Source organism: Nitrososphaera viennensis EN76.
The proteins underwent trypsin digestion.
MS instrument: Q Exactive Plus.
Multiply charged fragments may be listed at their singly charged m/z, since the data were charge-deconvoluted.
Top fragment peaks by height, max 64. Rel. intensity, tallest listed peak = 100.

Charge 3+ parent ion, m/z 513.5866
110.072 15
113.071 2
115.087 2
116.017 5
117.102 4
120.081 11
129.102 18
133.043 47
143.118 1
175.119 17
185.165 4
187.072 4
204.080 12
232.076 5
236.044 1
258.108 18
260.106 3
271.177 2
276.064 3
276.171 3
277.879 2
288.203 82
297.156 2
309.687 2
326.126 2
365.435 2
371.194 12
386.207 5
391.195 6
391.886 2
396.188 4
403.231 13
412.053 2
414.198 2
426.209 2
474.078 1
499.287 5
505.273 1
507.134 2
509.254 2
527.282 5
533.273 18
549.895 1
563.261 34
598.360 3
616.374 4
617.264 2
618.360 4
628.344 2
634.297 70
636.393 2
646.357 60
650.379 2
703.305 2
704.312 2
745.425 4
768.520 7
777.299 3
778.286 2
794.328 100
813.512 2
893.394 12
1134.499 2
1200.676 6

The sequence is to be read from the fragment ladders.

The precursor ion (m/z 513.5866, charge 3+) has a neutral mass of 1537.738 Da.

y ladder from the C-terminus, baseline water + proton = 19.018:
y1 175.119: +156.101 = R
y2 288.203: +113.084 = L/I
y3 403.231: +115.028 = D
y4 563.261: +160.030 = C(+57.02)
y5 634.297: +71.036 = A
y6 794.328: +160.031 = C(+57.02)
y7 893.394: +99.066 = V
From the last y ion to the whole peptide (MH+): 645.35 = residues left unassigned

b series, reading in from the N-terminus, initial value a proton (1.007):
b2 276.171: +275.164 = a gap that could be F + K
b3 391.195: +115.024 = D
b5 533.273: +142.078 = a mass that would fit A + A
b6 646.357: +113.084 = L/I
b7 745.425: +99.068 = V

Combined: [275.164]D[142.078]LVC[Carbamidomethyl]AC[Carbamidomethyl]DLR. These steps give only the mass of each gap. L is written for L/I.

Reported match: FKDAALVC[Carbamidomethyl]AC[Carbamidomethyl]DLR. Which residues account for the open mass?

FK weighs 275.163, for the gap of 275.164.
AA weighs 142.074, for the gap of 142.078.
Total: 1537.738 Da calculated, 1537.738 Da from the precursor.

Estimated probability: 0.98
Peak assignments: 794.328: y6; 288.203: y2; 634.297: y5; 646.357: b6; 133.043: Imm-C(cam); 563.261: y4; 533.273: b5; 258.108: int. DAA; 175.119: y1; 403.231: y3; 893.394: y7; 204.080: int. C[Carbamidomethyl]A-CO; 371.194: int. DAAL; 120.081: Imm-F; 391.195: b3; 232.076: int. C[Carbamidomethyl]A; 386.207: y3-NH3; 618.360: a6; 745.425: b7; 187.072: int. DA; 276.171: b2; 777.299: y6-NH3; 276.064: int. C[Carbamidomethyl]D; 260.106: int. VC[Carbamidomethyl]; 271.177: y2-NH3; 628.344: b6-H2O; 507.134: int. C[Carbamidomethyl]AC[Carbamidomethyl]D; 505.273: a5